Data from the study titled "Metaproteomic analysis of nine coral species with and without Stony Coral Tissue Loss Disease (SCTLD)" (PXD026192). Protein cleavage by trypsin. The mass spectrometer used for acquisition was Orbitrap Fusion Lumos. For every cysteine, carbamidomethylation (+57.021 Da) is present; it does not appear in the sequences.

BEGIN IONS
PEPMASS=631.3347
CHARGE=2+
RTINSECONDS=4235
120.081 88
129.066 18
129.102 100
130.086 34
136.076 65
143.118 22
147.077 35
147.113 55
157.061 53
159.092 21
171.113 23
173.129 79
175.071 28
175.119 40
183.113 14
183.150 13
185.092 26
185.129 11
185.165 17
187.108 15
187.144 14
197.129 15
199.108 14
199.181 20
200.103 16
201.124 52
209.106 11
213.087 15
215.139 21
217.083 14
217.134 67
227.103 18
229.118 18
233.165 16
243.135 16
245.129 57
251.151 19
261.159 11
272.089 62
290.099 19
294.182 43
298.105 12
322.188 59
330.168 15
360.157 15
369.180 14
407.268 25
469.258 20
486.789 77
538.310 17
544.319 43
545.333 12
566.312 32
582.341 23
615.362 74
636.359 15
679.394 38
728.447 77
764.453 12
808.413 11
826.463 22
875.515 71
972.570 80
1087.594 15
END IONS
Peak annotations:
147.113: y1 +K
294.182: y2 +F
407.268: y3 +L
615.362: y5 +AH
728.447: y6 +I
875.515: y7 +F
972.570: y8 +P
486.789: y8^2
1087.594: y9 +D
175.071: b2 +SS
290.099: b3 +D
129.102: y1-18
130.086: y1-17
157.061: b2-18
272.089: b3-18
147.077: a2
185.092: int(DP-28)
185.129: int(IA)
213.087: int(DP)
217.134: int(PF-28)
233.165: int(FI-28)
245.129: int(PF)
251.151: int(HL)
261.159: int(FI)
322.188: int(IAH)
360.157: int(DPF)
469.258: int(FIAH)
566.312: int(PFIAH)
679.394: int(PFIAHL)
120.081: imm. F
Likeliest peptide: SSDPFIAHLFK
How sure: almost certain
PTMs: none
Chemical formula: C60H88N14O16
Theoretical neutral mass: 1260.6503 Da
Mass error: +3.6 ppm
Intensity explained: 64%
Cleavages seen: 8 of 10
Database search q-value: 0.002
Observed mass: 1260.655 Da
Residues the ladder does not order: A7-H8